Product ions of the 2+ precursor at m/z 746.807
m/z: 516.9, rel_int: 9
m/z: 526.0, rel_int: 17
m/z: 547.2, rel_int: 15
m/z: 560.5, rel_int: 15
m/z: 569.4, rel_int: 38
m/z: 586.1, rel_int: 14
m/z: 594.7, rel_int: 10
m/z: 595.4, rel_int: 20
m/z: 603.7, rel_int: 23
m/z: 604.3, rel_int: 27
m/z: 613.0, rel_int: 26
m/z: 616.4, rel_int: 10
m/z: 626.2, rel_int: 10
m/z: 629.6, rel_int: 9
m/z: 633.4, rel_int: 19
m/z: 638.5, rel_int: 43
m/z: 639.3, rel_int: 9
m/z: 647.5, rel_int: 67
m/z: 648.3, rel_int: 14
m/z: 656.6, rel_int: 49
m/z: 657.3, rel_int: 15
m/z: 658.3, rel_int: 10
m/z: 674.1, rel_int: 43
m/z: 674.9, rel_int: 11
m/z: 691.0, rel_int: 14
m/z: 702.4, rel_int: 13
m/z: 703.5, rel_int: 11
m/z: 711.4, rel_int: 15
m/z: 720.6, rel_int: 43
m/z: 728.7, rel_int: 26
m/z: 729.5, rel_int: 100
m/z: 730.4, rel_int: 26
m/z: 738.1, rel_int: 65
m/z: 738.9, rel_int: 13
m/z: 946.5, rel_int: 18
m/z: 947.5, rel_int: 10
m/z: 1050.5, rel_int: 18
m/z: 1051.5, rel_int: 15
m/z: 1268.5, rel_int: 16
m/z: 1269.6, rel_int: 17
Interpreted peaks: p-18(2+) 738.1 | b14(2+) 656.6 | b12(2+) 569.4 | b6 604.3 | b13(2+) 613.0 | y10 946.5 | b11 1050.5 | y13 1268.5 | b5 547.2 | y6 658.3 | y10 iso1 947.5
Likeliest peptide: SHGQHGSGSSQSSSY 0.99
Modified residues: none
Molecular formula: C58H85N21O26
Theoretical neutral mass: 1491.5975 Da
Cleavages seen: 8 of 14
Protein's organism: Homo sapiens
Precursor neutral mass: 1491.599 Da
Peptide ends: one end was not made by the enzyme

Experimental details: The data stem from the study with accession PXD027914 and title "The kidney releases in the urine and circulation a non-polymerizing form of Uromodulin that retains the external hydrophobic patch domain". Sample origin: Homo sapiens. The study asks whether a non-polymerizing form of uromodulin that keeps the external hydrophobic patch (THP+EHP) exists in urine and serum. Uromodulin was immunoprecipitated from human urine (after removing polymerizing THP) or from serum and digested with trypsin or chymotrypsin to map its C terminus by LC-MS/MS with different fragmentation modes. Sample conditions: method: Orbitrap Fusion Lumos, chymotrypsin digest, CID. Protease for the digest: chymotrypsin. Fragmentation used: CID. Fragment masses are of low resolution, good to about 0.5 m/z.